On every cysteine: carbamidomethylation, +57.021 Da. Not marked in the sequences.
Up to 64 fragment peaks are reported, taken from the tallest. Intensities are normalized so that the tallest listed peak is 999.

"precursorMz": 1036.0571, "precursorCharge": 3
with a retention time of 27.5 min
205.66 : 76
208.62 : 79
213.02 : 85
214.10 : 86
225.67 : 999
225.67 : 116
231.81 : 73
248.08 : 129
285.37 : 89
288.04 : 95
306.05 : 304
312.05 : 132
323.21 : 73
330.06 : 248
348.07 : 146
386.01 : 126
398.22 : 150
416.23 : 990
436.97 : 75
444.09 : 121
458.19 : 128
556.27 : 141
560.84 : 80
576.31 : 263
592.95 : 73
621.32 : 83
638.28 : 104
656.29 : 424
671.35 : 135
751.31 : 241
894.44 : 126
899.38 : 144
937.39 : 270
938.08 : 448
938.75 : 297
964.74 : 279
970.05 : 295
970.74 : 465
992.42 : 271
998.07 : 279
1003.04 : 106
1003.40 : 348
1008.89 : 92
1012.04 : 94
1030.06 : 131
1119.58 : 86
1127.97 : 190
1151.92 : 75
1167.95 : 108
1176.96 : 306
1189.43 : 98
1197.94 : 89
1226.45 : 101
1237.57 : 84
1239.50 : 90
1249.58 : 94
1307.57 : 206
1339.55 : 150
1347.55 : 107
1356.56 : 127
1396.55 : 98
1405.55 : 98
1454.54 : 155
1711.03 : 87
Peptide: TPPSSGEPPKSGDRSGY[+79.9663]S[+79.9663]S[+79.9663]PGSPGT[+79.9663]PGSR 20%; or TPPSSGEPPKSGDRS[+79.9663]GYS[+79.9663]S[+79.9663]PGSPGT[+79.9663]PGSR 20%; or TPPSSGEPPKSGDRS[+79.9663]GY[+79.9663]SS[+79.9663]PGSPGT[+79.9663]PGSR 10%
Same sequence; the site is what is uncertain.
Measured neutral mass: 3105.149 Da
Identified fragments, assuming the first: y4^2 at 208.62, internal PPK at 323.21, y4-18 at 398.22, y4 at 416.23, internal PSSGE at 458.19, b7-18 at 638.28, b7 at 656.29, y7 at 751.31, y10-98 at 894.44, y10 at 992.42, parent-98^3 at 1003.40, b19-98^2 at 1008.89, parent-18^3 at 1030.06, y22-98^2 at 1176.96, b13 at 1237.57, y27-98^2 at 1405.55, y27^2 at 1454.54

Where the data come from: Sample species: Homo sapiens. The sample: material: recombinant tau protein; treatment: GSK3β in vitro phosphorylation; tau isoform: 0N3R. Proteins were cut into peptides with trypsin. Fragment spectra were generated by HCD and measured on Orbitrap Exploris 480.